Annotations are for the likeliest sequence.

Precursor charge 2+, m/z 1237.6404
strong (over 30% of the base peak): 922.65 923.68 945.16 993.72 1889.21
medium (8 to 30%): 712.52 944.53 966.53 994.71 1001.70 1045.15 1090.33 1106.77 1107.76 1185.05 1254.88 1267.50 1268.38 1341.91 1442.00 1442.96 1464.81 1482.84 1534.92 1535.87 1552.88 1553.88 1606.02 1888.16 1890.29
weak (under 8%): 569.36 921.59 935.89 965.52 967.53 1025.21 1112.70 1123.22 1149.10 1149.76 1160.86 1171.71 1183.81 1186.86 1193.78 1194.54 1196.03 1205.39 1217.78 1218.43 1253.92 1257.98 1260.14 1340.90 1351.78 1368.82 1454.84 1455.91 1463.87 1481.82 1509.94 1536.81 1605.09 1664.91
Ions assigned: 712.52 is y4, 922.65 is y6 +PI, 993.72 is y7 +A, 1106.77 is y8 +L, 1253.92 is y9 +F, 1340.90 is y10 +S, 1442.00 is y11 +T, 1605.09 is y12 +Y, 1888.16 is y15 +PGE, 944.53 is y15^2+, 1368.82 is b13, 1481.82 is b14 +L, 1552.88 is b15 +A, 569.36 is b6-18, 1463.87 is b14-18, 1464.81 is b14-17, 1534.92 is b15-18, 923.68 is y6 13C, 994.71 is y7 13C, 1442.96 is y11 13C
Top candidate: DDGVSIPGEYTSFLAPISSSK(tmtpro)
Chance of being right: 90%
Mods: a TMTpro tag on K21; Elemental formula: C104[13C]7H173N23[15N]2O38; Calculated mass: 2473.2549 Da; Error: +4.6 ppm; Share of listed intensity explained: 42%; Backbone bonds with an ion: 9 of 20; Protein match: Protein arginine N-methyltransferase 5 (PRMT5, O14744); Protein positions: 459-479; Residues the ladder does not order: D1-I6, P7-E9, P16-I17, S18-K21

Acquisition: The specimen is from Homo sapiens. Sample conditions: strain: Ramos; material: cells. Protease for the digest: trypsin. Fragmented by CID. Low-resolution MS/MS; allow 0.5 m/z on fragment masses.